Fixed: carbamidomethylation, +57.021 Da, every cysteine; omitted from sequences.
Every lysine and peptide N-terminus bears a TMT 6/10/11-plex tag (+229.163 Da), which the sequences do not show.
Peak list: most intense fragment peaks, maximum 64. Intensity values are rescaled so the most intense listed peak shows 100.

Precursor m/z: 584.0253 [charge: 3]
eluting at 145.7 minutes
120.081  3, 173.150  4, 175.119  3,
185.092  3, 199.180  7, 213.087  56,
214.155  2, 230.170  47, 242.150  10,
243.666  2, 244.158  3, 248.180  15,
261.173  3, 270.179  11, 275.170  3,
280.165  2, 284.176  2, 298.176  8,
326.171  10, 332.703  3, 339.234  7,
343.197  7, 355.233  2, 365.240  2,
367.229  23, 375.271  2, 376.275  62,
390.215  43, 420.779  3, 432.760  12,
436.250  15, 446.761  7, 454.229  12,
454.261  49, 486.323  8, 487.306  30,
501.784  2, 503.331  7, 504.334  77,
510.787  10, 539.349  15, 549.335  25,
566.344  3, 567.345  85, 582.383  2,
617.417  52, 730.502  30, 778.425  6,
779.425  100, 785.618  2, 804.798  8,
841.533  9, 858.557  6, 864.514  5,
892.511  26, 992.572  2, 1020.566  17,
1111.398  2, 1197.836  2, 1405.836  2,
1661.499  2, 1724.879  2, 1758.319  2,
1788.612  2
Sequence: HSLPDIQLLQK
Match confidence: 0.99
Molecular formula: C74[13C]8H138N18[15N]2O21; Monoisotopic mass: 1749.0554 Da; Precursor mass error: -0.8 ppm; Intensity explained: 88%; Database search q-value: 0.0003; Precursor neutral mass: 1749.054 Da
Assignments: 376.28 y1+, 504.33 y2+, 617.42 y3+, 730.50 y4+, 858.56 y5+, 486.32 y6++, 367.23 b1+, 454.26 b2+, 567.35 b3+, 284.18 b3++, 332.70 b4++, 779.43 b5+, 390.22 b5++, 892.51 b6+, 446.76 b6++, 1020.57 b7+, 510.79 b7++, 487.31 y2-NH3+, 244.16 y2-NH3++, 841.53 y5-NH3+, 436.25 b2-H2O+, 549.34 b3-H2O+, 275.17 b3-H2O++, 501.78 b7-H2O++, 339.23 a1+, 539.35 a3+, 864.51 a6+, 992.57 a7+, 185.09 internal PD-CO, 213.09 internal PD, 214.16 internal IQ-CO, 242.15 internal IQ, 280.17 internal SLP-H2O, 298.18 internal SLP, 326.17 internal LPD, 355.23 internal IQL, 454.23 internal PDIQ, 230.17 cleaved tag

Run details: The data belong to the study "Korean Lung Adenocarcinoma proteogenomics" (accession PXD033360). Organism(s): Homo sapiens. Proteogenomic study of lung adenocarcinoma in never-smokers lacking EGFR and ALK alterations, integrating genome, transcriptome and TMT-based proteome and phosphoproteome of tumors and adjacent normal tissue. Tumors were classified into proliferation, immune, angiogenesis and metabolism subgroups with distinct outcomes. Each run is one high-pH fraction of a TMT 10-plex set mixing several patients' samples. Enzyme: trypsin. Data were collected with HCD fragmentation on Q Exactive.